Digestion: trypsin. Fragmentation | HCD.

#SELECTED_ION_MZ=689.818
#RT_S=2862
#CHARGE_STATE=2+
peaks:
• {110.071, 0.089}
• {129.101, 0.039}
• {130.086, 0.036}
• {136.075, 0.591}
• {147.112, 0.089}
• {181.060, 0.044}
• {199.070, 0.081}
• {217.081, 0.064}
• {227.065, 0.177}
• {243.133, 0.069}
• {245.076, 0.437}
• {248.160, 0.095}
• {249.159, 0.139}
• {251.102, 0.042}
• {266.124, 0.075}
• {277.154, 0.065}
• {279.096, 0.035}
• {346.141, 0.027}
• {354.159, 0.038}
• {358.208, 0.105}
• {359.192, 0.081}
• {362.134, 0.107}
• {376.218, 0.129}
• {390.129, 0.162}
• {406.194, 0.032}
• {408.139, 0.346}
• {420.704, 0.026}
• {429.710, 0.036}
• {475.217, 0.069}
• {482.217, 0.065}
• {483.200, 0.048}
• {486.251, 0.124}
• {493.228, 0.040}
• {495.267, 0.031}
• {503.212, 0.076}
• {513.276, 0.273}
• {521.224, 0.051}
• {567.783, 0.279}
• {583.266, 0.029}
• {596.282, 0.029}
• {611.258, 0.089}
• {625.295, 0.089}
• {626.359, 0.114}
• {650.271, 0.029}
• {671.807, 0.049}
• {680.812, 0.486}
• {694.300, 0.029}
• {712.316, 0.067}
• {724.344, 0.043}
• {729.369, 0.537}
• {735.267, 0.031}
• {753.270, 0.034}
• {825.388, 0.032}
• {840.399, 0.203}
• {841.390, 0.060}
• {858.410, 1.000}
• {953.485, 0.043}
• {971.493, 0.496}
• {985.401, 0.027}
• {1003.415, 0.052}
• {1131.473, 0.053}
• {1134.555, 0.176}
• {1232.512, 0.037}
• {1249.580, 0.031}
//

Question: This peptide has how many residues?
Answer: The peptide is 11 residues long.

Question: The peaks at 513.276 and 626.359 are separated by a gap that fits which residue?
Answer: They sit 113.083 apart, and that matches leucine or isoleucine (L/I) (residue mass 113.084).

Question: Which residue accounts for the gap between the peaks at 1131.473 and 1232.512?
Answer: The observed gap, 101.039, agrees with the residue mass of threonine (T), 101.048.

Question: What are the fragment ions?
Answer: 110.07: imm. H | 129.10: y1-H2O | 130.09: y1-NH3 | 136.08: imm. Y | 147.11: y1 | 217.08: a2 | 227.07: b2-H2O | 243.13: internal-LE | 245.08: b2 | 248.16: y2 | 249.16: internal-YL-CO | 251.10: internal-DY-CO | 266.12: internal-HQ | 277.15: internal-YL | 279.10: internal-DY | 346.14: internal-LEC | 354.16: internal-CLH | 358.21: y3-H2O | 359.19: y3-NH3 | 376.22: y3 | 390.13: b3-H2O | 406.19: internal-YLE | 408.14: b3 | 420.70: y7-H2O^2+ | 429.71: y7^2+ | 482.22: internal-CLHQ | 483.20: internal-ECLH | 486.25: y8^2+ | 493.23: a4 | 495.27: y4-H2O | 503.21: b4-H2O | 513.28: y4 | 521.22: b4 | 567.78: y9^2+ | 625.30: y10^2+ | 626.36: y5 | 650.27: b5 | 680.81: precursor-H2O^2+ | 729.37: y6 | 735.27: b6-H2O | 753.27: b6 | 840.40: y7-H2O | 841.39: y7-NH3 | 858.41: y7 | 953.49: y8-H2O | 971.49: y8 | 985.40: b8-H2O | 1003.42: b8 | 1131.47: b9 | 1134.56: y9 | 1232.51: b10 | 1249.58: y10

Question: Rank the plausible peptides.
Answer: EDYLECLHQTK
Probability: 0.99
Next best: none close

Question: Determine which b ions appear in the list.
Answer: b2, b3, b4, b5, b6, b8, b9 and b10.